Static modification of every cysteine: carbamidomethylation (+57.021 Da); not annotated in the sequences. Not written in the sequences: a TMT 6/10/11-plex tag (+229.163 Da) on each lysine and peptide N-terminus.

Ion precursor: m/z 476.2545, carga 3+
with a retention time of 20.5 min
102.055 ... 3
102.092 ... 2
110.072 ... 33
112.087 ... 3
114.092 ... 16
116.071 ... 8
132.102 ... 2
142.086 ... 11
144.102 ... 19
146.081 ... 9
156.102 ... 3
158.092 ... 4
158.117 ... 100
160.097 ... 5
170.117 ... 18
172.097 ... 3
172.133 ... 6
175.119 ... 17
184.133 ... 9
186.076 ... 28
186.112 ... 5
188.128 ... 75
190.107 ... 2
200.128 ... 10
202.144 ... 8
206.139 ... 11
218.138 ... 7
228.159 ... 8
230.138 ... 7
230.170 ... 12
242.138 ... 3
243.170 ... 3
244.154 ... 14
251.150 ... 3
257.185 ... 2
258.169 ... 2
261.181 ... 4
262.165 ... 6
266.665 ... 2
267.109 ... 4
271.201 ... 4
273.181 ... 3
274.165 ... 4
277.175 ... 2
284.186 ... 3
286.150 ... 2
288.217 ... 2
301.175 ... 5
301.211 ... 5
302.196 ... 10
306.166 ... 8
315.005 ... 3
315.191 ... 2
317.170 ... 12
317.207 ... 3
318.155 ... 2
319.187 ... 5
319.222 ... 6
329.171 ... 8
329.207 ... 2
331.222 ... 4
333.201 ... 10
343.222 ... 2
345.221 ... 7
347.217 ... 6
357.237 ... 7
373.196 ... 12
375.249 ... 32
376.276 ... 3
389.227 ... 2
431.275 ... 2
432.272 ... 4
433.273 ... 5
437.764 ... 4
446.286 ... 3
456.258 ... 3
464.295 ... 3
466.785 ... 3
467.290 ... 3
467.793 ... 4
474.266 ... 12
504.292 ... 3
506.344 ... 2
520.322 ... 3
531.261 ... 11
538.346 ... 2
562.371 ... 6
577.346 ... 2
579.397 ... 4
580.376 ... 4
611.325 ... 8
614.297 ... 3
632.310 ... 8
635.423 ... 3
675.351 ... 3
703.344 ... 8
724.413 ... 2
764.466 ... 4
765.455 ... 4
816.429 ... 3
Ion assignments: y1 175.12 | y3 345.22 | y4 474.27 | y5 611.33 | y5^2+ 306.17 | y6 724.41 | b3 531.26 | b4 632.31 | b5 703.34 | b6 816.43 | y1-NH3 158.09 | y4-H2O 456.26 | b4-H2O 614.30 | a5 675.35 | imm E 102.06 | imm H 110.07 | imm R-NH3 112.09 | tag ion 230.17
ID: EGDTALHEAVR
Probability: 99%
Modified residues: only the fixed ones; Chemical formula: C57[13C]4H100N17[15N]O21; Calculated monoisotopic mass: 1425.7415 Da; Explained intensity: 19%; Bonds covered: 7 of 10; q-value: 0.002; Source protein: Ankyrin repeat domain-containing protein 23 (Ankrd23, Q812A3)

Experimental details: Source species: Mus musculus. Experimental condition: strain: C57BL/6 background; material: tibialis anterior muscle; health: mixed: healthy and Duchenne muscular dystrophy models; multiplexed genotypes: wild type, mdx, mdx52 (3 mice each); fraction: IEF fraction 50. Protease for the digest: trypsin. The measurements used Q Exactive as the mass spectrometer and HCD for fragmentation.